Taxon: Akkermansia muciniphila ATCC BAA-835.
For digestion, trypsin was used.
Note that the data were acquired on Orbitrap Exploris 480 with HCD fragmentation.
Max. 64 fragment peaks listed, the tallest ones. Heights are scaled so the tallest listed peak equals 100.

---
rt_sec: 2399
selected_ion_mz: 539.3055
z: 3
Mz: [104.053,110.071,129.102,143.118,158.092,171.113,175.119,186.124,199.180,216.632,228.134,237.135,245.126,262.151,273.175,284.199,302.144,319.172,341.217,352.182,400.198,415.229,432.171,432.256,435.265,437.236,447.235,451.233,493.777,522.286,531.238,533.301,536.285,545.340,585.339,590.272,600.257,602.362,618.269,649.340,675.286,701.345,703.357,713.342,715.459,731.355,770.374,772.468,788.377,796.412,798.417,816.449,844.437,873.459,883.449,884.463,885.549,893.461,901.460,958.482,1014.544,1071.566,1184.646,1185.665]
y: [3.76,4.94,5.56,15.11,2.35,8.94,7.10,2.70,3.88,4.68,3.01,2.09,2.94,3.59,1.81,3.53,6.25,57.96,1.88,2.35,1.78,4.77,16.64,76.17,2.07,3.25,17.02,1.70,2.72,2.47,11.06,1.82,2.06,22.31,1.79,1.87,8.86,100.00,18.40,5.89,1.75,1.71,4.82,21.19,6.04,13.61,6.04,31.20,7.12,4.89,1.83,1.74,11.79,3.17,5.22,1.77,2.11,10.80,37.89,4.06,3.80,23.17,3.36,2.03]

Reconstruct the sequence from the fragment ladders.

Neutral mass 1614.895 Da (precursor m/z 539.3055, 3+).

y series from the C-terminal end, starting value H2O + H+ (19.018):
y1 175.119: +156.101 = R
y2 262.151: +87.032 = S
y3 319.172: +57.021 = G
y4 432.256: +113.084 = L/I
y5 545.340: +113.084 = L/I
y6 602.362: +57.022 = G
y8 772.468: +170.106 = possibly A + V, or G + L/I
y9 885.549: +113.081 = L/I
Mass difference, last y ion to MH+: 730.35 = an unassigned stretch

For the b series, read from the N-terminus and start from a proton (1.007):
b? 432.171: +431.164 = an unassigned stretch
b? 531.238: +99.067 = V
b? 618.269: +87.031 = S
b? 731.355: +113.086 = L/I
b? 844.437: +113.082 = L/I
b? 901.460: +57.023 = G
b? 1014.544: +113.084 = L/I
b? 1071.566: +57.022 = G
b? 1184.646: +113.080 = L/I

Sequence with mass gaps: <431.164>VSLLGLGLLGSR. Mass does not tell L from I, so L stands for either.

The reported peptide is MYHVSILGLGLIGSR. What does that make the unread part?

The gap of 431.164 is MYH, calculated 431.163.
Whole peptide: calculated 1614.892 Da, measured 1614.895.

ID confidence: near certain
Fragment annotation:
- y1 +R, 175.119
- y2 +S, 262.151
- y3 +G, 319.172
- y4 +I, 432.256
- y4²⁺, 216.632
- y5 +L, 545.340
- y5²⁺, 273.175
- y6 +G, 602.362
- y8 +GL, 772.468
- y9 +L, 885.549
- b3 +MYH, 432.171
- b4 +V, 531.238
- b5 +S, 618.269
- b6 +I, 731.355
- b7 +L, 844.437
- b8 +G, 901.460
- b8²⁺, 451.233
- b9 +L, 1014.544
- b10 +G, 1071.566
- b10²⁺, 536.285
- b11 +L, 1184.646
- y1-NH3, 158.092
- y2-NH3, 245.126
- y3-NH3, 302.144
- y4-NH3, 415.229
- y6-NH3, 585.339
- b5-H2O, 600.257
- b6-H2O, 713.342
- b8-H2O, 883.449
- a5, 590.272
- a6, 703.357
- a8, 873.459
- precursor-H2O³⁺, 533.301
- internal LG-CO, 143.118
- internal LG, 171.113
- internal GLG, 228.134
- internal HV, 237.135
- internal ILG, 284.199
- internal LGLG, 341.217
- internal YHV, 400.198
- Imm-M, 104.053
- Imm-H, 110.071